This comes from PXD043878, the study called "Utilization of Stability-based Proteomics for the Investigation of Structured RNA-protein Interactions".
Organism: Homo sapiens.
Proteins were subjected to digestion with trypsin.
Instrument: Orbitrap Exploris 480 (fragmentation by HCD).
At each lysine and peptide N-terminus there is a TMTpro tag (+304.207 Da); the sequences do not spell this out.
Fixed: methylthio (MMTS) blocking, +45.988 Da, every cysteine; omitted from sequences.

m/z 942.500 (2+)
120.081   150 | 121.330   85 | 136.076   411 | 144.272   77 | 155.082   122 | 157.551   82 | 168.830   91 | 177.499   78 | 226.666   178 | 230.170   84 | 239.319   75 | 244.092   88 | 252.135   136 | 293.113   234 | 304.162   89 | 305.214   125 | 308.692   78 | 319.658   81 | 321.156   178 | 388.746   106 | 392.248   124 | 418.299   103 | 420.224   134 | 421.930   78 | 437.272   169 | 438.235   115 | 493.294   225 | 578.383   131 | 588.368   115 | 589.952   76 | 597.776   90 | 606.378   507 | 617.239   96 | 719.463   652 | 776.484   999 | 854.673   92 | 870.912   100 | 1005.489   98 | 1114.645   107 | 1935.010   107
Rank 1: STILGPPGSVYEGGVF, 0.85
Formula: C81[13C]7H135N17[15N]2O26
Theoretical neutral mass: 1883.0001 Da
Explained intensity: 64%
Cleavages seen: 6 of 15
Marked peaks: 776.484: b5 | 719.463: b4 | 606.378: b3 | 136.076: immonium Y | 293.113: int(YE) | 493.294: b2 | 120.081: immonium F | 252.135: int(GPP) | 578.383: a3 | 305.214: intact tag | 392.248: b1 | 155.082: int(GP) | 588.368: b3-H2O | 438.235: int(PPGSV) | 1114.645: b9 | 244.092: int(EGG)